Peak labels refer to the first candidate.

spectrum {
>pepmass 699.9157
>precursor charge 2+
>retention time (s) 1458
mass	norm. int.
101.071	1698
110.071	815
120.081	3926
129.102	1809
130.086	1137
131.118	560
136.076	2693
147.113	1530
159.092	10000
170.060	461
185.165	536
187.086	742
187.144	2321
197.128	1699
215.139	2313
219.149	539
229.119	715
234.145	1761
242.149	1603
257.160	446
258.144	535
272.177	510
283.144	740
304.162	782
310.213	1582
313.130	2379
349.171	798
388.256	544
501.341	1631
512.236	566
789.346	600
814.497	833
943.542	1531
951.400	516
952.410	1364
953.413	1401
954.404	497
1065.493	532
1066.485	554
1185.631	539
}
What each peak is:
| m/z | ion |
|---|---|
| 147.113 | y1 +K |
| 388.256 | y3 +IQ |
| 501.341 | y4 +L |
| 814.497 | y7 +AEI |
| 943.542 | y8 +E |
| 215.139 | b2 +LT |
| 129.102 | y1-H2O |
| 130.086 | y1-NH3 |
| 257.160 | y2-H2O |
| 258.144 | y2-NH3 |
| 197.128 | b2-H2O |
| 310.213 | b3-H2O |
| 187.144 | a2 |
| 101.071 | imm(Q) |
Likeliest peptide: LTLQEAEILIQK
Confidence: secure
Not ruled out: nothing close
Chemical formula: C63H111N15O20 | Theoretical neutral mass: 1397.8130 Da | Bond coverage: 6 of 11 | Precursor neutral mass: 1397.817 Da

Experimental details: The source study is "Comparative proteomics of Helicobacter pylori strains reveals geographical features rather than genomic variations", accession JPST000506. Experimental condition: organism: Helicobacter pylori. Proteolysis was carried out with trypsin.